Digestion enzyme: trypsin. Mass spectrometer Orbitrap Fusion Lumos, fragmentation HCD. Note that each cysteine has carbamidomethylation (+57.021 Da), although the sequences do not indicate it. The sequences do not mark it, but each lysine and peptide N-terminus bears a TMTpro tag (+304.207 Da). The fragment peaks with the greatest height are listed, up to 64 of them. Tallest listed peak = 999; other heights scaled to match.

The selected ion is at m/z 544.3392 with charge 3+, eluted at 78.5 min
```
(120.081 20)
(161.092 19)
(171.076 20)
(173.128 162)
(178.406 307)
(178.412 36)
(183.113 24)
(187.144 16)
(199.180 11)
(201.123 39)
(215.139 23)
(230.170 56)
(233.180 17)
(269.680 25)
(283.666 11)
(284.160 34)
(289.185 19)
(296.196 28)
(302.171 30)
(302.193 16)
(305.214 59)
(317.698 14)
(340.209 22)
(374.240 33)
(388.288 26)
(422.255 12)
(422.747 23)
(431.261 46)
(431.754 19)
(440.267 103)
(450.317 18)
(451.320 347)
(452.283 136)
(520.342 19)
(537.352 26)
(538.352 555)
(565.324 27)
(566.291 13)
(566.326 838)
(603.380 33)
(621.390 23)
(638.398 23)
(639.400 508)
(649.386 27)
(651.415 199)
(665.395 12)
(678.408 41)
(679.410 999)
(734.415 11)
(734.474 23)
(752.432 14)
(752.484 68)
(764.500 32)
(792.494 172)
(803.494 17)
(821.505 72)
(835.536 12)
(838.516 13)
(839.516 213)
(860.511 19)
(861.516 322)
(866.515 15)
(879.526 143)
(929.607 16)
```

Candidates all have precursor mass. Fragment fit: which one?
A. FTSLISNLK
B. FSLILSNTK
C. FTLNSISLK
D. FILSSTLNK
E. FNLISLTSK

FNLISLTSK, labeled E. Number of matched b and y ions: 3 for A, 3 for B, 2 for C, 3 for D and 11 for E.

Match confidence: 99%
Labelled peaks: 120.081 [immonium F], 173.128 [int. IS-CO], 183.113 [int. IS-H2O], 187.144 [int. LT-CO], 201.123 [int. IS], 215.139 [int. LT], 269.680 [y2^2], 284.160 [int. SLT-H2O], 302.171 [int. SLT], 305.214 [whole tag], 451.320 [y1], 452.283 [b1], 520.342 [y2-H2O], 538.352 [y2], 566.326 [b2], 621.390 [y3-H2O], 639.400 [y3], 651.415 [a3], 679.410 [b3], 734.474 [y4-H2O], 752.484 [y4], 764.500 [a4], 792.494 [b4], 821.505 [y5-H2O], 839.516 [y5], 861.516 [b5-H2O], 879.526 [b5]